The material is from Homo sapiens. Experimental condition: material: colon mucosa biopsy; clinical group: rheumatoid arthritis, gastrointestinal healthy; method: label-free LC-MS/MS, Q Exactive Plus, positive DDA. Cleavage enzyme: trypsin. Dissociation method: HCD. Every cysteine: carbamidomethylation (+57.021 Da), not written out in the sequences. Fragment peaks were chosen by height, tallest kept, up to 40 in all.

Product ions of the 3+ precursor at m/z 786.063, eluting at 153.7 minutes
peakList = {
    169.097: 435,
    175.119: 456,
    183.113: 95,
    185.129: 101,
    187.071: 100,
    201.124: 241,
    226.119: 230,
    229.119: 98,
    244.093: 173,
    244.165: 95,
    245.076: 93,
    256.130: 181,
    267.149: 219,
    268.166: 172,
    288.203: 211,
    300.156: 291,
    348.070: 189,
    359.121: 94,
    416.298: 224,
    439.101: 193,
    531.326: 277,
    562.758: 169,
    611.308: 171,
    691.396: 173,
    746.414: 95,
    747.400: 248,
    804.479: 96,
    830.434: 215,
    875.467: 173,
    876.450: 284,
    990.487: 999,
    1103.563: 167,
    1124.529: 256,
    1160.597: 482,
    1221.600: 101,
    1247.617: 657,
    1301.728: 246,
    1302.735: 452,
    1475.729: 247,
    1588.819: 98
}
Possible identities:
1. GGEDGPAIAIDLSGINETN(+0.98)DLKR (0.75)
2. GGEDGPAIAIDLSGIN(+0.98)ETNDLKR (0.20)
Protein match: Plastin-1 (PLS1, Q14651); Taxon: Homo sapiens
Explained peaks, assuming the first: 169.097 (internal-PA); 175.119 (y1); 183.113 (internal-LS-H2O); 185.129 (internal-AI); 187.071 (internal-GE); 201.124 (internal-LS); 226.119 (internal-GPA); 229.119 (internal-ID); 244.093 (b3); 245.076 (internal-ED); 300.156 (internal-AID); 359.121 (b4); 416.298 (y3); 531.326 (y4); 747.400 (y6); 830.434 (y15(2+)); 876.450 (y7); 990.487 (y8); 1103.563 (y9); 1160.597 (y10); 1247.617 (y11); 1475.729 (y13); 1588.819 (y14)